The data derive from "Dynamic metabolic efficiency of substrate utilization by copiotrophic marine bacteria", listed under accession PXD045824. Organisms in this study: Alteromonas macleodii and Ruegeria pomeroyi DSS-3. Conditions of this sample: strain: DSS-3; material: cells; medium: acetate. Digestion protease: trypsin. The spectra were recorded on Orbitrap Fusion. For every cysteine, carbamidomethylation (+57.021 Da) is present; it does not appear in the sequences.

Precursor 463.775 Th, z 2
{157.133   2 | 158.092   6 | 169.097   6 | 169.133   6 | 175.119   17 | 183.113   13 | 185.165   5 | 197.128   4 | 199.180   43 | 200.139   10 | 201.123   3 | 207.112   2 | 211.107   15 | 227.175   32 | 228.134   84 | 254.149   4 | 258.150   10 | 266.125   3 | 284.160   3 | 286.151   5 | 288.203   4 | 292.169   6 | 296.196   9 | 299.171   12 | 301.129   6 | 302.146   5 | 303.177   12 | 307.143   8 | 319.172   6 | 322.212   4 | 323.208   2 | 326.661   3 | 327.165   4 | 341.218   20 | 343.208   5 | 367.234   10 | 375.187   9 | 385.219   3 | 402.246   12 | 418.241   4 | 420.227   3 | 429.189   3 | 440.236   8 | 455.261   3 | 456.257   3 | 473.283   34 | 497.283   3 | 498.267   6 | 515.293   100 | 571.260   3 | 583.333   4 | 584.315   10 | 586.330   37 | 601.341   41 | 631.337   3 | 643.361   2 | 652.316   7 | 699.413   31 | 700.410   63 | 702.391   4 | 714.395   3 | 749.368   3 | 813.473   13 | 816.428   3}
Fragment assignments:
* 515.293 = y5
* 228.134 = b2
* 586.330 = y6
* 699.413 = y7
* 341.218 = b3
* 175.119 = y1
* 211.107 = b2-NH3
* 299.171 = int NLA
* 258.150 = y5(2+)
* 200.139 = a2
* 169.133 = int PV-CO
* 498.267 = y5-NH3
* 158.092 = y1-NH3
* 169.097 = int AP
* 319.172 = y3
* 302.146 = y3-NH3
* 197.128 = int PV
* 418.241 = y4
* 455.261 = precursor-NH3(2+)
* 284.160 = int PVS
* 497.283 = y5-H2O
* 323.208 = b3-H2O
Likeliest peptide: LNLAPVSGR
How sure: very high, 99%
Other candidates: n/a
Modified residues: none | Calculated monoisotopic mass: 925.5345 Da | Matched intensity: 48% | Bonds covered: 6 of 8 | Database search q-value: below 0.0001 | From protein: Uncharacterized protein (SPOA0123, Q5LLA3) | Protein positions: 212-220 | Species: Ruegeria pomeroyi | Observed mass: 925.535 Da
Likely interfering peptide: LLVQAVGAR, charge 2, m/z 463.79; its peaks: b2 227.175, y3 303.177, y4 402.246, y5 473.283, y6 601.341, y7 700.410